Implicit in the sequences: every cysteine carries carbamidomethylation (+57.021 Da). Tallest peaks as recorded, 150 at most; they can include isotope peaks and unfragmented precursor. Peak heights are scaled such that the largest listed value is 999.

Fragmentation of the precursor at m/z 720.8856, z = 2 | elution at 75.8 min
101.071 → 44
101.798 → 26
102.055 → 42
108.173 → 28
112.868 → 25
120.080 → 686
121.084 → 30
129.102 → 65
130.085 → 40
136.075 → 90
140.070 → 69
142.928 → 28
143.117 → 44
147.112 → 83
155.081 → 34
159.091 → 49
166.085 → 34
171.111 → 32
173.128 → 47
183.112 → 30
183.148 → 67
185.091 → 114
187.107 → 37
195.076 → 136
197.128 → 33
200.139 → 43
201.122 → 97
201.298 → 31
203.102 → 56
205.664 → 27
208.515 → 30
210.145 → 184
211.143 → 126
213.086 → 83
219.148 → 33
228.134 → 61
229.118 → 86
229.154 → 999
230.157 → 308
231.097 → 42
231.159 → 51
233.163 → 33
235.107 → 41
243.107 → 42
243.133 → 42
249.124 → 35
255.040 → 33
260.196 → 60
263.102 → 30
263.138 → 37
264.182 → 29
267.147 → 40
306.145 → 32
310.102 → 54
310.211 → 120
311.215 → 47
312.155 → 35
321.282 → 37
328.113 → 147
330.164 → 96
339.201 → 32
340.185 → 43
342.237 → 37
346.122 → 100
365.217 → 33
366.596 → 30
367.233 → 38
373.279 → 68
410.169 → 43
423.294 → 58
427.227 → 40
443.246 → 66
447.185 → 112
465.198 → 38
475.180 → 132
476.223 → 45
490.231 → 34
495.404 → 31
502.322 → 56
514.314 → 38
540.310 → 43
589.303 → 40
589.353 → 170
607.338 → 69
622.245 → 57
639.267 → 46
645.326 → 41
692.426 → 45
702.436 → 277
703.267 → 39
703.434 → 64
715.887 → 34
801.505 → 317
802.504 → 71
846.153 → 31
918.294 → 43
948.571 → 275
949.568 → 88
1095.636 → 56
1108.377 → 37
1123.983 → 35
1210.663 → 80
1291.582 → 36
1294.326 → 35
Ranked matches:
  ETDFFVLSELLK, probability 0.99
Modified residues: none | Formula: C68H105N13O21 | Mass error: +1.3 ppm | Explained intensity: 41% | Source protein: Sorting nexin-2 (LOC116297462, A0A6P8IA27) | Precursor neutral mass: 1439.757 Da | Termini: one end was not made by the enzyme | Residues whose order the peaks leave open: E1-T2
Peak labels: 102.06 -> a1, 120.08 -> imm(F), 121.08 -> imm(F) 13C, 129.10 -> y1-H2O, 130.09 -> y1-NH3, 147.11 -> y1, 203.10 -> a2, 213.09 -> b2-H2O, 231.10 -> b2, 260.20 -> y2, 312.16 -> internal-LSE-H2O, 328.11 -> b3-H2O, 330.16 -> internal-LSE, 346.12 -> b3, 373.28 -> y3, 410.17 -> internal-DFF, 443.25 -> internal-LSEL, 475.18 -> b4-H2O, 502.32 -> y4, 589.35 -> y5, 622.25 -> b5-H2O, 702.44 -> y6, 703.43 -> y6 13C, 801.51 -> y7, 802.50 -> y7 13C, 948.57 -> y8, 949.57 -> y8 13C, 1095.64 -> y9, 1210.66 -> y10

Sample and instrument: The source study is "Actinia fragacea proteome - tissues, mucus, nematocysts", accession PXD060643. Organism of origin: Actinia fragacea. Proteins were cut into peptides with trypsin. The experiment used Q Exactive HF as its mass spectrometer.